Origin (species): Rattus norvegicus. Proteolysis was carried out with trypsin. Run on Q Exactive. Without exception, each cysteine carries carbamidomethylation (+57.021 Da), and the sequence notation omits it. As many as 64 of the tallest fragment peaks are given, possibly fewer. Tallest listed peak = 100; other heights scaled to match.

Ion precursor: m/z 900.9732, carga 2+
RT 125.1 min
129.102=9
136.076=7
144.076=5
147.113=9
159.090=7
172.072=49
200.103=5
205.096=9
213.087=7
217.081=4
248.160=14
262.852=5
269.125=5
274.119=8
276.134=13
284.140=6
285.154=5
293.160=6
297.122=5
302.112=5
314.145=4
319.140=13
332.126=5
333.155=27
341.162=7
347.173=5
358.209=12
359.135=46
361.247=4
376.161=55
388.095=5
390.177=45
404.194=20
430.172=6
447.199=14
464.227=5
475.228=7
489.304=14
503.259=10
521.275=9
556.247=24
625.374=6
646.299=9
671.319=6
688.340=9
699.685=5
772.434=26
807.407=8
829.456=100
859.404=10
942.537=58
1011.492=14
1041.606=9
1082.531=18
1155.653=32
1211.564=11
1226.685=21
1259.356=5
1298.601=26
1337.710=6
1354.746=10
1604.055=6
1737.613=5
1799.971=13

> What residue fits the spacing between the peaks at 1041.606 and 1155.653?
With a residue mass of 114.043, asparagine (N) matches the gap of 114.047.

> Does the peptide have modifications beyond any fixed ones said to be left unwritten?
Yes. Modification list: carbamylation on the N-terminus.

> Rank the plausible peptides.
[+43.0058]-QFGAQANVIGPWIQTK (prob. 0.90)

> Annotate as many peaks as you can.
y1 147.113; y2 248.160; y4 489.304; y6 772.434; y7 829.456; y8 942.537; y9 1041.606; y10 1155.653; y11 1226.685; y12 1354.746; b1 172.072; b2 319.140; b3 376.161; b4 447.199; b6 646.299; b8 859.404; y1-H2O 129.102; y3-H2O 358.209; y12-NH3 1337.710; b2-NH3 302.112; b3-NH3 359.135; b4-NH3 430.172; b10-H2O 1011.492; a1 144.076; internal AQ 200.103; internal FG 205.096; internal FGA 276.134; internal PW 284.140; internal ANV 285.154; internal QAN 314.145; internal GPW 341.162; internal FGAQ 404.194; W immonium 159.090

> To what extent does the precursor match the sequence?
Calculated m/z: 900.9732; error: 0.0 ppm.